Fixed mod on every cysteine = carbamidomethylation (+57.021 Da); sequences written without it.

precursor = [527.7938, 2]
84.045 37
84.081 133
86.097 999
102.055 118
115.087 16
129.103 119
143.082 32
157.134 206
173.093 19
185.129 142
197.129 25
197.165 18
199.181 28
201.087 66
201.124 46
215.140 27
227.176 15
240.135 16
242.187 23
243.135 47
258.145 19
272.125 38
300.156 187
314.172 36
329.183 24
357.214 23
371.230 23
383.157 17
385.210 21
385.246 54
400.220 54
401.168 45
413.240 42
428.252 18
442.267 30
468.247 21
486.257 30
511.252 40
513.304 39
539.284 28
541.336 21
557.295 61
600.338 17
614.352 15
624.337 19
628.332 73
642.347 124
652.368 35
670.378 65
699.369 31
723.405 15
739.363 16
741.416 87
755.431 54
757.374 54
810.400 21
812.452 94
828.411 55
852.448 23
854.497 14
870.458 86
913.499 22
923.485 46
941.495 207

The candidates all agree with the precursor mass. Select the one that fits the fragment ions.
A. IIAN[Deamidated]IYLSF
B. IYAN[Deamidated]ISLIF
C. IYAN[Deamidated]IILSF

A, which is IIAN[Deamidated]IYLSF. In terms of matched b and y ions, the counts are 6 for A, 1 for B and 1 for C.

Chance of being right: 98%
Identified fragments:
mz,ion
642.347,y5
757.374,y6
828.411,y7
941.495,y8
227.176,b2
413.240,b4
511.252,y4-H2O
624.337,y5-H2O
739.363,y6-H2O
810.400,y7-H2O
923.485,y8-H2O
199.181,a2
385.246,a4
300.156,int(IAN[Deamidated])
86.097,immonium L/I